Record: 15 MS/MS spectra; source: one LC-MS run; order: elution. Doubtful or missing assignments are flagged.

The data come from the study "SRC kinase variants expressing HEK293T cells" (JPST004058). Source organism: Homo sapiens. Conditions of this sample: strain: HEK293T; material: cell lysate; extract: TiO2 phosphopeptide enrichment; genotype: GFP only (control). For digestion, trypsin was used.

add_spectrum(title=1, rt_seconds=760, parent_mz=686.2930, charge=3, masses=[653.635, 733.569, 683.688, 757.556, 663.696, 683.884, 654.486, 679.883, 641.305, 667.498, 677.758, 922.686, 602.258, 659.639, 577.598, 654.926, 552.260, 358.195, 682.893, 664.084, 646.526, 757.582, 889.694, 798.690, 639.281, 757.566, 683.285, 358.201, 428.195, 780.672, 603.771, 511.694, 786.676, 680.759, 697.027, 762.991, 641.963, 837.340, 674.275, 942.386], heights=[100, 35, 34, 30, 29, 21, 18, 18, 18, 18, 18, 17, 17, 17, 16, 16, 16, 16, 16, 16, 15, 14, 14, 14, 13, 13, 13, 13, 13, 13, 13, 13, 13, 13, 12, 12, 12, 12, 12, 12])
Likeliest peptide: AS[+79.9663]VRGSSEEDEDARTPDR [less likely]; ASVRGS[+79.9663]SEEDEDARTPDR [less likely]; ASVRGSS[+79.9663]EEDEDARTPDR [less likely]
The site of the modification is ambiguous.
Annotation for the first candidate:
358.20  y6(2+)
602.26  y10(2+)
653.64  precursor-H3PO4(3+)

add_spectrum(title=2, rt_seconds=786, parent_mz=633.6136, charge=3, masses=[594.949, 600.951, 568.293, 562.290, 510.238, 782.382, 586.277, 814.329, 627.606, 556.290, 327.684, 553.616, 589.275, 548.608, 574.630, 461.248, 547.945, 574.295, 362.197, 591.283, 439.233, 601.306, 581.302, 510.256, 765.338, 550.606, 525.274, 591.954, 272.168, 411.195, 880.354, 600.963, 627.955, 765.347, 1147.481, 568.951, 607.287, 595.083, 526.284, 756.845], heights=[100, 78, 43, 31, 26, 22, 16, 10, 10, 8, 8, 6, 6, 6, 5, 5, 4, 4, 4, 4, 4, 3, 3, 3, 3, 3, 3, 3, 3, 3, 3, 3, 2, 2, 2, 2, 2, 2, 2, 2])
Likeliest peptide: RPAEATSS[+79.9663]PTS[+79.9663]PERPR [more likely than not]; RPAEAT[+79.9663]SSPTS[+79.9663]PERPR [less likely]
The site of the modification is ambiguous.
Protein match: Multiple myeloma tumor-associated protein 2 (MMTAG2, Q9BU76)
Annotation for the first candidate:
272.17  y2
327.68  y5(2+)
362.20  y6-H3PO4(2+)
461.25  y8-H3PO4(2+)
510.24  y8(2+)
525.27  b5
600.95  precursor-H3PO4(3+)
627.61  precursor-H2O(3+)
765.34  b14-H3PO4(2+)
782.38  b8-H3PO4
814.33  b14(2+)
880.35  b8
1147.48  b11-H3PO4

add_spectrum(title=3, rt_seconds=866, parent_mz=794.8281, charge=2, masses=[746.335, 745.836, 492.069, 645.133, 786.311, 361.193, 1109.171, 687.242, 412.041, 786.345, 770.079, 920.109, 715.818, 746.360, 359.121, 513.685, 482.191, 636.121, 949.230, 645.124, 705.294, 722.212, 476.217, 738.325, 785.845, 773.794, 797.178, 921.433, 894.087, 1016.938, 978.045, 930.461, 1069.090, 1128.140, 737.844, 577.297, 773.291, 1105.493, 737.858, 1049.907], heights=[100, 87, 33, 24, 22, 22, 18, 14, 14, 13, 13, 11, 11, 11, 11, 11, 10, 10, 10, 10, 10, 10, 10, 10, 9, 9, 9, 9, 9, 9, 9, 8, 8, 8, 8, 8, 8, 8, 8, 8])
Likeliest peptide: NRDS[+79.9663]DKTDTDWR [more likely than not]; NRDSDKTDT[+79.9663]DWR [less likely]
The site of the modification is ambiguous.
Protein match: Eukaryotic translation initiation factor 4B (EIF4B, P23588)
Annotation for the first candidate:
361.19  y2
476.22  y3
745.84  precursor-H3PO4(2+)
746.34  precursor-H3PO4(2+)+i
786.31  precursor-NH3(2+)
921.43  y7
1105.49  y9-H3PO4

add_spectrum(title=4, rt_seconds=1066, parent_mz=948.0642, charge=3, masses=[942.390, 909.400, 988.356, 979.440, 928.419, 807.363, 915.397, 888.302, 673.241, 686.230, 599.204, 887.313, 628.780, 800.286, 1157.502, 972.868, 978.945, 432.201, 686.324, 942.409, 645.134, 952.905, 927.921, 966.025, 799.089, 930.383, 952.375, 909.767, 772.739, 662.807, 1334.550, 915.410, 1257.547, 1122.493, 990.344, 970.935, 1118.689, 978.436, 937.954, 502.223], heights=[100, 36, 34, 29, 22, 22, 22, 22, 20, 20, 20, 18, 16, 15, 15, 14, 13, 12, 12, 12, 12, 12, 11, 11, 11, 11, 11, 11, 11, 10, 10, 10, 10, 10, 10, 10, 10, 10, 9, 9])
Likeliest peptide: RQLQEDQENNLQDNQTSNSS[+79.9663]PC[+57.0215]R as its M+1 isotope [more likely than not]
Annotation:
432.20  y3
599.20  y4
673.24  y11(2+)
686.23  y5
800.29  y6
887.31  y7
988.36  y8
1334.55  y22-NH3(2+)

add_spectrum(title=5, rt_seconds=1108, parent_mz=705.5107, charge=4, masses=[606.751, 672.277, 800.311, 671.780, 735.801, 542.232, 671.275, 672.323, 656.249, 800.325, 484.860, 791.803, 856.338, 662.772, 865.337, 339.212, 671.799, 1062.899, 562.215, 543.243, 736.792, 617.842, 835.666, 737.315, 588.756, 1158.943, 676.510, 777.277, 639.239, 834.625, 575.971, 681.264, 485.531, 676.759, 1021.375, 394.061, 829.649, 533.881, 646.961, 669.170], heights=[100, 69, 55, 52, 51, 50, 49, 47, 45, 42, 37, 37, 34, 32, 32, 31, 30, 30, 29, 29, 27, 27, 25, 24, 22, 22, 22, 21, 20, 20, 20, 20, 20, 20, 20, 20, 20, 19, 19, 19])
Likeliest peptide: AFGESSTES[+79.9663]DEEEEEGC[+57.0215]GHTHC[+57.0215]VR [about even]; AFGESS[+79.9663]TESDEEEEEGC[+57.0215]GHTHC[+57.0215]VR [less likely]; AFGES[+79.9663]STESDEEEEEGC[+57.0215]GHTHC[+57.0215]VR [less likely]; AFGESST[+79.9663]ESDEEEEEGC[+57.0215]GHTHC[+57.0215]VR [less likely]
The site of the modification is ambiguous.
Protein match: E3 ubiquitin-protein ligase PPP1R11 (PPP1R11, O60927)
Annotation for the first candidate:
533.88  y13(3+)
542.23  y9(2+)
606.75  y10(2+)
671.28  y11(2+)
671.78  y11(2+)+i
672.28  y11(2+)+2i
672.32  y5
735.80  y12(2+)
791.80  y13-NH3(2+)
800.31  y13(2+)
1021.38  y17-H3PO4(2+)
1158.94  y20-H3PO4(2+)

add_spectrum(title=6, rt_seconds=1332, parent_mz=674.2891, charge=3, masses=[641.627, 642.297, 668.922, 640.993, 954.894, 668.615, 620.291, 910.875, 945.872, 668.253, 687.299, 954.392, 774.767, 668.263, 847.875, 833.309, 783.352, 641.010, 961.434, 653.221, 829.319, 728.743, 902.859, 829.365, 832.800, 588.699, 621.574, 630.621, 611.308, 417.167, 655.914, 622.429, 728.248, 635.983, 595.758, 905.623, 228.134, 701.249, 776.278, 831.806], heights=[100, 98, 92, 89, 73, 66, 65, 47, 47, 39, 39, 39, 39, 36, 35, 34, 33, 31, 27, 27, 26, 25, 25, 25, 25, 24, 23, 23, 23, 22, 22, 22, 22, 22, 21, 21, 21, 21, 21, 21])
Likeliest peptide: ISYQRDS[+79.9663]DENLTDAEGK [more likely than not]; ISY[+79.9663]QRDSDENLTDAEGK [less likely]
The site of the modification is ambiguous.
Protein match: Cell division cycle-associated protein 2 (CDCA2, Q69YH5)
Annotation for the first candidate:
595.76  b10-H3PO4(2+)
620.29  y6
641.63  precursor-H3PO4(3+)
668.62  precursor-NH3(3+)
910.88  y15(2+)
945.87  y16-NH3(2+)
954.39  y16(2+)
954.89  y16(2+)+i

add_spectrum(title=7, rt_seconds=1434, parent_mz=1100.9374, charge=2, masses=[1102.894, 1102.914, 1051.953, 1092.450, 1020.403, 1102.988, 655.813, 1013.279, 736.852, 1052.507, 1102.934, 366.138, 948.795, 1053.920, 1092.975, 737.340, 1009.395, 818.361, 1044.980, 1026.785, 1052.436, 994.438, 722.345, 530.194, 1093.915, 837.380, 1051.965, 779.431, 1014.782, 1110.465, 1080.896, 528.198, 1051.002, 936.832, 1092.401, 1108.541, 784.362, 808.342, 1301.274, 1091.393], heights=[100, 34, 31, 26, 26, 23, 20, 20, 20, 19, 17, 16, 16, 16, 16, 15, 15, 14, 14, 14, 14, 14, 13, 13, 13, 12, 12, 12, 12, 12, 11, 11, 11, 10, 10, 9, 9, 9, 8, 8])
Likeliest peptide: LSSSDRYS[+79.9663]DASDDSFSEPR [less likely]; LSSS[+79.9663]DRYSDASDDSFSEPR [less likely]; LSS[+79.9663]SDRYSDASDDSFSEPR [less likely]; LS[+79.9663]SSDRYSDASDDSFSEPR [less likely]
The site of the modification is ambiguous.
Annotation for the first candidate:
722.35  y6
808.34  b15-H3PO4(2+)
837.38  y7
1051.95  precursor-H3PO4(2+)
1091.39  b9
1092.40  b9+i
1092.45  y10-H2O
1110.47  y10

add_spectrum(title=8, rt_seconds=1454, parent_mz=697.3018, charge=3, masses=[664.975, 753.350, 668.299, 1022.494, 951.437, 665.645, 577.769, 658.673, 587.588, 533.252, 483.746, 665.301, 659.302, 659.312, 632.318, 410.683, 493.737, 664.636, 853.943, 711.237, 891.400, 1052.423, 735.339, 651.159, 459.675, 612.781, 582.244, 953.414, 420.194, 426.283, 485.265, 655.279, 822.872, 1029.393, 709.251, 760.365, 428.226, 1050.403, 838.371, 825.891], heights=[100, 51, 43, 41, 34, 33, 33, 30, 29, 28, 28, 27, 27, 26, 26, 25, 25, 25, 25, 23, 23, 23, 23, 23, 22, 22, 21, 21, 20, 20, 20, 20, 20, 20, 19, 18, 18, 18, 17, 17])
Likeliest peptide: STPSHGSVSSLNS[+79.9663]TGSLS[+79.9663]PK [about even]; STPSHGSVSS[+79.9663]LNSTGSLS[+79.9663]PK [less likely]; STPSHGSVSSLNSTGS[+79.9663]LS[+79.9663]PK [less likely]; STPSHGSVSSLNST[+79.9663]GSLS[+79.9663]PK [less likely]
The site of the modification is ambiguous.
Annotation for the first candidate:
459.68  y8-H2O(2+)
533.25  y10-H3PO4(2+)
577.77  b12(2+)
582.24  y10(2+)
664.64  precursor-H3PO4(3+)
668.30  y6
735.34  b8-H2O
753.35  b8
838.37  y8-H3PO4
1022.49  b11-H2O
1050.40  y9

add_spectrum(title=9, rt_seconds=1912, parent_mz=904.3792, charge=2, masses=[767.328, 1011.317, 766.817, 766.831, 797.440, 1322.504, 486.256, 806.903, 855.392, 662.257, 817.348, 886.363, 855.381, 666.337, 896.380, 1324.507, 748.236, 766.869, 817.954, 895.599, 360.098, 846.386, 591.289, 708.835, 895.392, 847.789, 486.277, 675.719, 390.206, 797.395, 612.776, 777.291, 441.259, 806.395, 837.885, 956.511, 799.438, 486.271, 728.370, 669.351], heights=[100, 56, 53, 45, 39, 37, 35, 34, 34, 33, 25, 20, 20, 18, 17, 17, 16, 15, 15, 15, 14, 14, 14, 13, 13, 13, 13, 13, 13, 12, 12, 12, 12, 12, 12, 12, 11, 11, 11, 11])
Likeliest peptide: SSTPLPTISS[+79.9663]S[+79.9663]AENTR [about even]; SSTPLPTIS[+79.9663]SS[+79.9663]AENTR [less likely]; SSTPLPTIS[+79.9663]S[+79.9663]SAENTR [less likely]
The site of the modification is ambiguous.
Annotation for the first candidate:
390.21  y3
486.26  b5
666.34  b7-H2O
766.82  y13(2+)
797.44  b8
817.35  y14(2+)
855.39  precursor-H3PO4(2+)
1011.32  y8
1322.50  y11

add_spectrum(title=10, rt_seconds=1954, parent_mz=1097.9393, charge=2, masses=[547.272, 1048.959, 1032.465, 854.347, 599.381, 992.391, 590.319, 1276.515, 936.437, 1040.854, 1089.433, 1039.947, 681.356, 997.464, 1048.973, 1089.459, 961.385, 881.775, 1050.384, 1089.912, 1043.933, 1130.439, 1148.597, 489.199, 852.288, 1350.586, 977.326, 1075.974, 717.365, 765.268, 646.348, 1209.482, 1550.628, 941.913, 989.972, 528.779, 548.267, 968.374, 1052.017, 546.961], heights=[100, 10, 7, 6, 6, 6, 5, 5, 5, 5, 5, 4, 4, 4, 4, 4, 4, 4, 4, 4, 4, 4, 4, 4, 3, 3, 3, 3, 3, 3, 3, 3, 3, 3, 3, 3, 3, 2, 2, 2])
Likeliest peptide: MDIETNDTFS[+79.9663]DEAVPESSK [about even]; MDIETNDT[+79.9663]FSDEAVPESSK [less likely]
The site of the modification is ambiguous.
Annotation for the first candidate:
489.20  b4
547.27  y5
646.35  y6
717.37  y7
1048.96  precursor-H3PO4(2+)
1089.43  precursor-NH3(2+)
1550.63  b14-H3PO4

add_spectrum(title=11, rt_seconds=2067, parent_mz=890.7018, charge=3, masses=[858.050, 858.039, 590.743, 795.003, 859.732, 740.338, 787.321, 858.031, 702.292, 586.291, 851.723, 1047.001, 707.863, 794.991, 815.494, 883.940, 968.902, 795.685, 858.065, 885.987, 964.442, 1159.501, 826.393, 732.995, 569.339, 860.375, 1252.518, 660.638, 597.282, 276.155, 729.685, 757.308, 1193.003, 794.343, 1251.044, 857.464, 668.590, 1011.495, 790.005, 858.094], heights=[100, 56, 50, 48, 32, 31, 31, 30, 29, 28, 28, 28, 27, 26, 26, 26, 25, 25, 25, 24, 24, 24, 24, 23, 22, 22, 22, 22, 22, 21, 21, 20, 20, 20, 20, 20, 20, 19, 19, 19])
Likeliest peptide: TGEPS[+79.9663]PPHDILHEPPDVVS[+79.9663]DDEK [about even]; T[+79.9663]GEPSPPHDILHEPPDVVS[+79.9663]DDEK [less likely]
The site of the modification is ambiguous.
Annotation for the first candidate:
276.16  y2
590.74  y10(2+)
794.34  b14(2+)
795.00  y20(3+)
858.05  precursor-H3PO4(3+)

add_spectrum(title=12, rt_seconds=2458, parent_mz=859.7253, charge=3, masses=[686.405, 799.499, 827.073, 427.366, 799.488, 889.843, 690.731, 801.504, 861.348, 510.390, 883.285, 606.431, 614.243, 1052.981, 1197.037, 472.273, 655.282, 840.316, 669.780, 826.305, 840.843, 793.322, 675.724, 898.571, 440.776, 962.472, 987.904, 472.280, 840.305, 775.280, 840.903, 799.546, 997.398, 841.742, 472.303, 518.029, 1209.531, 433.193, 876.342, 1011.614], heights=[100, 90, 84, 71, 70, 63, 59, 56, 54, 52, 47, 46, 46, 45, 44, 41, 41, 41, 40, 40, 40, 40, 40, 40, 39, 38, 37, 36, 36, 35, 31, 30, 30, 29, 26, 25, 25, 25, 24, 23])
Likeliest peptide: ALSS[+79.9663]LHGDDQDSEDEVLTIPEVK [about even]; ALS[+79.9663]SLHGDDQDSEDEVLTIPEVK [less likely]; ALSSLHGDDQDS[+79.9663]EDEVLTIPEVK [less likely]
The site of the modification is ambiguous.
Protein match: Cation-independent mannose-6-phosphate receptor (IGF2R, P11717)
Annotation for the first candidate:
440.78  y8-H2O(2+)
472.28  y4
686.41  y6
799.49  y7
827.07  precursor-H3PO4(3+)
840.31  b15(2+)
840.84  b16-H3PO4(2+)
861.35  b8
889.84  b16(2+)
898.57  y8
987.90  b18-H2O(2+)
1052.98  b20-H3PO4(2+)
1197.04  y21(2+)

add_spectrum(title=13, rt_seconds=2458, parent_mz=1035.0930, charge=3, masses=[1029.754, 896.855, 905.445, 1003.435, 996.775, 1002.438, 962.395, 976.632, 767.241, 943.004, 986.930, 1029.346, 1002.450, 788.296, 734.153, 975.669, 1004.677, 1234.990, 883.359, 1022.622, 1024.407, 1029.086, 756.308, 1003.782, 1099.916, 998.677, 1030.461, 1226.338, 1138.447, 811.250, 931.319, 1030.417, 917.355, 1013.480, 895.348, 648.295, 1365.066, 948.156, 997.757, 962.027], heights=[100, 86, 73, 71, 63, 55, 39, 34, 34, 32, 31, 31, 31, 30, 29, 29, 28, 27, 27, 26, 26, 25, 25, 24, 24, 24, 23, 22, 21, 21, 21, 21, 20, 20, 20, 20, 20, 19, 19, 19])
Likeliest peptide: LEDS[+79.9663]EVRSVASNQS[+79.9663]EMEFSSLQDMPK [less likely]; LEDS[+79.9663]EVRSVAS[+79.9663]NQSEMEFSSLQDMPK [less likely]; LEDSEVRSVAS[+79.9663]NQS[+79.9663]EMEFSSLQDMPK [less likely]; LEDSEVRS[+79.9663]VASNQS[+79.9663]EMEFSSLQDMPK [less likely]
The site of the modification is ambiguous.
Annotation for the first candidate:
648.30  y11-NH3(2+)
905.45  y8
917.36  y15-NH3(2+)
1002.44  precursor-H3PO4(3+)
1029.09  precursor-H2O(3+)
1099.92  b18(2+)
1234.99  b21-NH3(2+)
1365.07  y23-NH3(2+)

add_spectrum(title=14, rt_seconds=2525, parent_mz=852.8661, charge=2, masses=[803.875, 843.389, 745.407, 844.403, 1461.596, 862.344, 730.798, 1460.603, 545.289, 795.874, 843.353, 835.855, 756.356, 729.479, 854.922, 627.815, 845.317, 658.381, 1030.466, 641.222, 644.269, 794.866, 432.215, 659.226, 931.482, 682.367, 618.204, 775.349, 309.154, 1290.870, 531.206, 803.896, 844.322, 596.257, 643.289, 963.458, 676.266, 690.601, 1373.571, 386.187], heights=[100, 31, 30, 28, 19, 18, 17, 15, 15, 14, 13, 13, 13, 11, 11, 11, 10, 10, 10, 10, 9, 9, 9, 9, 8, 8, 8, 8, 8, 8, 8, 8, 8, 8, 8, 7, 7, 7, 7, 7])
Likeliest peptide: MISDDNWSLLS[+79.9663]SEK [about even]; MISDDNWSLLSS[+79.9663]EK [about even]
The site of the modification is ambiguous.
Protein match: CASP8-associated protein 2 (CASP8AP2, Q9UKL3)
Annotation for the first candidate:
432.22  y4-H3PO4
545.29  y5-H3PO4
658.38  y6-H3PO4
676.27  b6
730.80  y12(2+)
745.41  y7-H3PO4
756.36  y6
803.88  precursor-H3PO4(2+)
843.39  y7
844.32  b7-H2O
845.32  b7-NH3
862.34  b7
931.48  y8-H3PO4
1373.57  y11
1460.60  y12
1461.60  y12+i

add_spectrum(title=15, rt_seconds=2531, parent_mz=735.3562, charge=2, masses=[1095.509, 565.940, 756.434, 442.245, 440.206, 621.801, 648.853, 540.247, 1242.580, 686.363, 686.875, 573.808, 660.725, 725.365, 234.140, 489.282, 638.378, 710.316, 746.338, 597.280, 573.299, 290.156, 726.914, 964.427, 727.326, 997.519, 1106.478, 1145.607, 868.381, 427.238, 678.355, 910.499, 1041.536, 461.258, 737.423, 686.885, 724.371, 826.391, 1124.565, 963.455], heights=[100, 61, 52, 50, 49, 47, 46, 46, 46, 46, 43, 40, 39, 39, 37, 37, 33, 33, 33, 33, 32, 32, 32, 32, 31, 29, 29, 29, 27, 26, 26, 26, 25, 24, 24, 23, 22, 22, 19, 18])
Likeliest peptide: NLFNQELLS[+79.9663]PSK [more likely than not]; NLFNQELLSPS[+79.9663]K [less likely]
The site of the modification is ambiguous.
Protein match: Treslin (TICRR, Q7Z2Z1)
Annotation for the first candidate:
442.25  y8-H3PO4(2+)
621.80  y10(2+)
686.36  precursor-H3PO4(2+)
724.37  y6
746.34  b6
963.46  y8-H2O
964.43  y8-NH3
997.52  y9-H3PO4
1041.54  b9-H3PO4
1095.51  y9
1242.58  y10